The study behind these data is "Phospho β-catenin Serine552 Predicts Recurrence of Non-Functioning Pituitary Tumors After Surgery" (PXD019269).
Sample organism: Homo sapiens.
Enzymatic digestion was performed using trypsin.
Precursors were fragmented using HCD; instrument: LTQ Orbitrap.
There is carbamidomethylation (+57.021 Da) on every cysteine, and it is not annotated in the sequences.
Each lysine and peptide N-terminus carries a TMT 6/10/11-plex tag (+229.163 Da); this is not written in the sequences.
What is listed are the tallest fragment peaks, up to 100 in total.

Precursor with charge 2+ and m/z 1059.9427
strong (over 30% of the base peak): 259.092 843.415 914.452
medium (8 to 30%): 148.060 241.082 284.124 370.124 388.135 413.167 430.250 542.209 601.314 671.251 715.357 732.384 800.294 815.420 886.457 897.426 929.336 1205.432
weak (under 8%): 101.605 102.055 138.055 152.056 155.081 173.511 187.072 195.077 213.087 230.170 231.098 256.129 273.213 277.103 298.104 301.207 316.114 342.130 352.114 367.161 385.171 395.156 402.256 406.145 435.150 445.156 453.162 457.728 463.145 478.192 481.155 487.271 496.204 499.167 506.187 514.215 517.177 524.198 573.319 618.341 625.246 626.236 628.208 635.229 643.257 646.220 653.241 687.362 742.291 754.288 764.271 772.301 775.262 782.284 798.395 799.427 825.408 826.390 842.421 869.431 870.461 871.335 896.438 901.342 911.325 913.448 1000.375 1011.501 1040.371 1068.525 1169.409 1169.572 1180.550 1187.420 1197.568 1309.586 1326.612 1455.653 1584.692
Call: AEGNNQAPGEEEEEEEE
Conf.: very strong
Lower-ranked matches: nothing close
Monoisotopic mass: 2117.8712 Da | Error: -0.2 ppm | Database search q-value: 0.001 | From protein: Chromogranin-A (CHGA, P10645) | Neutral mass: 2117.871 Da | Peptide ends: one end was not made by the enzyme | Residues the ladder does not order: none
Interpreted peaks: y1 +E at 148.060, y2 +E at 277.103, y3 +E at 406.145, y10 at 1205.432, b1 +A at 301.207, b2 +E at 430.250, b3 +G at 487.271, b4 +N at 601.314, b5 +N at 715.357, b6 +Q at 843.415, b7 +A at 914.452, b8 +P at 1011.501, b9 +G at 1068.525, b10 +E at 1197.568, b11 +E at 1326.612, b12 +E at 1455.653, b13 +E at 1584.692, y2-18 at 259.092, y3-18 at 388.135, y4-18 at 517.177, y5-18 at 646.220, y6-18 at 775.262, y10-18 at 1187.420, b6-18 at 825.408, b6-17 at 826.390, b7-18 at 896.438, b7-17 at 897.426, b10-17 at 1180.550, b11-17 at 1309.586, a1 at 273.213, a2 at 402.256, a4 at 573.319, a5 at 687.362, a6 at 815.420, a7 at 886.457, a10 at 1169.572, int. PG at 155.081, int. EG at 187.072, int. PGE at 284.124, int. GEE-18 at 298.104, int. GEE at 316.114, int. PGEE at 413.167, int. GEEE at 445.156, int. PGEEE at 542.209, int. PGEEEE at 671.251, immonium E at 102.055, cleaved tag at 230.170